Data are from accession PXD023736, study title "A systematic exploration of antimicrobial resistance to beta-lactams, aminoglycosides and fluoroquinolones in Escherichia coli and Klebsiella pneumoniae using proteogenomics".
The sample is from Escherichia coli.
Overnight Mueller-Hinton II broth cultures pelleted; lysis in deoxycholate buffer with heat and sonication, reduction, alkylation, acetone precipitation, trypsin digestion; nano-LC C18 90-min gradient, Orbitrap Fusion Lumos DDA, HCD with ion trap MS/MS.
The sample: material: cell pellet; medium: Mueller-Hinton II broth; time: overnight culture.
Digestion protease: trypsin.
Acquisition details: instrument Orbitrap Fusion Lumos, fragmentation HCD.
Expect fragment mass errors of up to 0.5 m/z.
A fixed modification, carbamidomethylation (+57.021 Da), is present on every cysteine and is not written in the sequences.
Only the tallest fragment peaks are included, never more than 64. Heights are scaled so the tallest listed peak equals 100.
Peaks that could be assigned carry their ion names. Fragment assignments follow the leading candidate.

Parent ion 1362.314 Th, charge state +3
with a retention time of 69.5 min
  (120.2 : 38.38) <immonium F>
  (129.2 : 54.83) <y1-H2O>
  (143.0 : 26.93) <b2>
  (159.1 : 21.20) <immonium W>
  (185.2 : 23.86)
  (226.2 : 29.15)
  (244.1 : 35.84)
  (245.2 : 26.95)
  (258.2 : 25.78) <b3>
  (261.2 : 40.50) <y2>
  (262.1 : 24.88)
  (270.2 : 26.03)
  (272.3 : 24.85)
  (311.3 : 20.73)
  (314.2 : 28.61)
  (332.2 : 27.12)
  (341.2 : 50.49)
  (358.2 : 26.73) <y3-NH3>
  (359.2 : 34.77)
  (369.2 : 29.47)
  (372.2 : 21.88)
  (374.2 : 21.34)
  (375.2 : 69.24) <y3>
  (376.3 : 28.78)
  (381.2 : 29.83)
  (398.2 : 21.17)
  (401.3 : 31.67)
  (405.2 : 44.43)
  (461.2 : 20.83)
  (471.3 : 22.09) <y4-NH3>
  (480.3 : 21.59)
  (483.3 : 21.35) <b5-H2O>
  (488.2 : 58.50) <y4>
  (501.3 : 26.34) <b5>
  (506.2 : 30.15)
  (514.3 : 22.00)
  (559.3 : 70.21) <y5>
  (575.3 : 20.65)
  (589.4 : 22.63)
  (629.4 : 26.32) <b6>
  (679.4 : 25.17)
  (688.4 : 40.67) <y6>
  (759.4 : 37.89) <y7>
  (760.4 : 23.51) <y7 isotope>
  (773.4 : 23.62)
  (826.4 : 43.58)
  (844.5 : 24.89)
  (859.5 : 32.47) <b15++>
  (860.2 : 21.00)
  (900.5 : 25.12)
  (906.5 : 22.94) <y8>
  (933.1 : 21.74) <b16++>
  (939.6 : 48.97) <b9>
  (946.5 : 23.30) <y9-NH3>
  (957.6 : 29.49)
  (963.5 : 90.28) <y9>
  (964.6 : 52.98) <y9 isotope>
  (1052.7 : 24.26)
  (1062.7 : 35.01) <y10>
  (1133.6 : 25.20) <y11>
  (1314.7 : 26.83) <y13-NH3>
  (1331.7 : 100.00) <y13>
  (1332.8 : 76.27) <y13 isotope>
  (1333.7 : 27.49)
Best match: AADN[Deamidated]KKPVNSWTCEDFLAVDESFQPTAVGFAEALNNK
Conf.: possible
Other contenders: AADNKKPVN[Deamidated]SWTCEDFLAVDESFQPTAVGFAEALNNK (unlikely)
Same sequence; the site is what is uncertain.
Protein match: Acid stress chaperone HdeA (hdeA, P0AET0); Residues: 27-63